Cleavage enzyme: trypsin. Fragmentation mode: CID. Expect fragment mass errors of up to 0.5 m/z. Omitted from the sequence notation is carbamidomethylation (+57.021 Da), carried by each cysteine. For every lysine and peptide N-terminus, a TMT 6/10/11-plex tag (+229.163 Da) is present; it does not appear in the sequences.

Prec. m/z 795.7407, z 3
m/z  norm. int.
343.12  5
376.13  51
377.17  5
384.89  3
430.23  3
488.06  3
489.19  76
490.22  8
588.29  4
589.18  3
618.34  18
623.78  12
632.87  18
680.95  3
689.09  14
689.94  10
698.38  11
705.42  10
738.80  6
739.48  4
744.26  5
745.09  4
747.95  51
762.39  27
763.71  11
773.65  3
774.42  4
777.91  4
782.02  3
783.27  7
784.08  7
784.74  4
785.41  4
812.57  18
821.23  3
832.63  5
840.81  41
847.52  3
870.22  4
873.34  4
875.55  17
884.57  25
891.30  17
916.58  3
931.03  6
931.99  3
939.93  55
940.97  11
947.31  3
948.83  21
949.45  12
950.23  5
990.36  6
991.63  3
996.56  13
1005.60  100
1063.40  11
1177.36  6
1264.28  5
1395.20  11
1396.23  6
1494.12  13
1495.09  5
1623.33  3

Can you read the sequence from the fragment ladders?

The precursor is at m/z 795.7407, its charge is 3+, and its neutral mass is 2384.200 Da.

Here is the y series, read from the C-terminus and starting from water plus a proton (19.018):
y1 376.13: +357.11 = K(+229.16)
y2 489.19: +113.06 = L/I
y3 618.34: +129.15 = E
y4 705.42: +87.08 = S
y5 762.39: +56.97 = G
y6 891.30: +128.91 = E
y7 990.36: +99.06 = V
The whole peptide (MH+) lies 1394.85 above the last y ion, matching residues left unassigned

b series (read from the N-terminus; start 1.007, a proton):
b1 343.12: +342.11 = L/I with the terminal +229.16
b2 430.23: +87.11 = S
b4 588.29: +158.06 = a gap (could be A + S, or G + T, in either order)
b? 1063.40: +475.11 = residues left unassigned
b? 1177.36: +113.96 = N
b? 1264.28: +86.92 = S

Given the precursor mass, the b ion at 1264.28 and the y ion at 990.36 break bonds that are 131.57 apart: M

From these steps alone: LS{158.06}{475.11}NSMVEGSELK. L is written for L/I.

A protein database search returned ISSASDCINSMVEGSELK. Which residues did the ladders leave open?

158.06 = SA (calculated 158.069)
475.11 = SDC(cam)I (calculated 475.174)
Peptide mass: 2384.197 Da (calculated).

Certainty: very strong
Peak identities:
mz,ion
376.13,y1
489.19,y2
618.34,y3
705.42,y4
762.39,y5
891.30,y6
990.36,y7
343.12,b1
430.23,b2
588.29,b4
1063.40,b8
1177.36,b9
1264.28,b10
632.87,b10^2
698.38,b11^2
747.95,b12^2
812.57,b13^2
840.81,b14^2
884.57,b15^2
948.83,b16^2
1005.60,b17^2
744.26,y5-H2O
873.34,y6-H2O
623.78,b10-H2O^2
689.09,b11-H2O^2
738.80,b12-H2O^2
875.55,b15-H2O^2
939.93,b16-H2O^2
996.56,b17-H2O^2
377.17,y1+i
490.22,y2+i